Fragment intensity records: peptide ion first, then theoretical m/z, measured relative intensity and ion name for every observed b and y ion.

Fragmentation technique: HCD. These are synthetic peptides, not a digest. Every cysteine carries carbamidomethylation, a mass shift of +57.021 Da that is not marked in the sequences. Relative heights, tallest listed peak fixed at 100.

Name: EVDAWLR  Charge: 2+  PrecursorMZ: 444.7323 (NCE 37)
175.119 [80] (y1),
288.203 [60] (y2),
344.145 [1] (b3),
474.282 [78] (y3),
545.319 [80] (y4),
660.346 [100] (y5),
759.415 [5] (y6)

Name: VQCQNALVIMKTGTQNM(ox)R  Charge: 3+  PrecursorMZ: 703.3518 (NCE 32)
175.119 [30] (y1),
228.134 [70] (b2),
476.237 [7] (y8++),
541.758 [7] (y9++),
564.256 [7] (y4),
598.300 [9] (y10++),
647.834 [11] (y11++),
722.325 [24] (y6),
796.916 [22] (y14++),
823.373 [48] (y7),
940.961 [100] (y16++),
951.468 [28] (y8),
1082.508 [22] (y9),
1195.592 [36] (y10),
1294.661 [13] (y11)

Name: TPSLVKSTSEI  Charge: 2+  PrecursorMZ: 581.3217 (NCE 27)
132.102 [32] (y1),
199.108 [46] (b2),
261.145 [6] (y2),
286.140 [15] (b3),
348.177 [5] (y3),
399.224 [15] (b4),
451.253 [4] (b9++),
482.271 [2] (y9++),
498.292 [23] (b5),
515.774 [36] (b10++),
530.798 [100] (y10++),
536.256 [3] (y5),
626.387 [4] (b6),
664.351 [33] (y6),
713.419 [3] (b7),
763.420 [51] (y7),
876.504 [23] (y8),
901.499 [12] (b9),
963.536 [77] (y9),
1030.542 [37] (b10),
1060.589 [5] (y10)

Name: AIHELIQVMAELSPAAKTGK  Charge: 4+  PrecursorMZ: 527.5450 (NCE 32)
147.113 [31] (y1),
185.128 [18] (b2),
204.134 [12] (y2),
322.187 [14] (b3),
336.706 [45] (y7++),
339.203 [14] (b6++),
380.222 [16] (y8++),
401.885 [10] (y12+++),
403.232 [34] (b7++),
436.764 [18] (y9++),
451.230 [22] (b4),
452.766 [12] (b8++),
501.285 [36] (y10++),
504.314 [13] (y5),
518.286 [19] (b9++),
536.803 [86] (y11++),
564.314 [59] (b5),
602.324 [67] (y12++),
651.858 [46] (y13++),
672.404 [100] (y7),
677.398 [69] (b6),
759.436 [54] (y8),
805.457 [59] (b7),
872.520 [28] (y9),
904.525 [26] (b8)

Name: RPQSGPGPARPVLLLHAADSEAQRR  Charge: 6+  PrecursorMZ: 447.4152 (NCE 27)
175.119 [7] (y1),
191.614 [13] (b3++),
235.130 [4] (b4++),
254.161 [95] (b2),
263.640 [11] (b5++),
265.662 [16] (y4++),
312.167 [3] (b6++),
340.677 [3] (b7++),
373.699 [38] (y6++),
380.855 [62] (y10+++),
382.220 [28] (b3),
418.550 [13] (y11+++),
431.212 [7] (y7++),
456.244 [4] (y12+++),
466.731 [28] (y8++),
469.252 [16] (b4),
493.939 [2] (y13+++),
502.249 [100] (y9++),
526.273 [73] (b5),
559.313 [4] (y15+++),
570.779 [78] (y10++),
627.321 [28] (y11++),
635.026 [4] (y17+++),
667.376 [34] (y18+++),
680.347 [2] (b7),
683.863 [9] (y12++),
686.384 [59] (y19+++),
718.735 [3] (y20+++),
740.405 [4] (y13++),
746.390 [3] (y6),
838.466 [2] (y15++)

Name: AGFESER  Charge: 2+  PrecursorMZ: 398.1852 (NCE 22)
129.066 [23] (b2),
175.119 [8] (y1),
276.134 [16] (b3),
304.162 [6] (y2),
334.156 [83] (y5++),
362.667 [11] (y6++),
391.194 [66] (y3),
405.177 [4] (b4),
520.236 [100] (y4),
667.305 [43] (y5),
724.326 [58] (y6)

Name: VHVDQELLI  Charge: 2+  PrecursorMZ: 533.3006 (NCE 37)
132.102 [28] (y1),
237.135 [51] (b2),
245.186 [24] (y2),
290.148 [3] (b5++),
336.203 [31] (b3),
354.669 [2] (b6++),
451.230 [19] (b4),
579.289 [30] (b5),
708.331 [100] (b6),
821.415 [26] (b7),
934.499 [2] (b8)

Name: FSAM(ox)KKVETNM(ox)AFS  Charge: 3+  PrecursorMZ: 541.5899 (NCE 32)
106.050 [58] (y1),
235.108 [39] (b2),
253.118 [52] (y2),
306.145 [7] (b3),
453.180 [5] (b4),
519.768 [7] (b9++),
576.790 [100] (b10++),
581.275 [4] (b5),
650.307 [42] (b11++),
685.826 [28] (b12++),
709.370 [6] (b6),
808.439 [4] (b7),
937.481 [3] (b8),
1152.572 [3] (b10)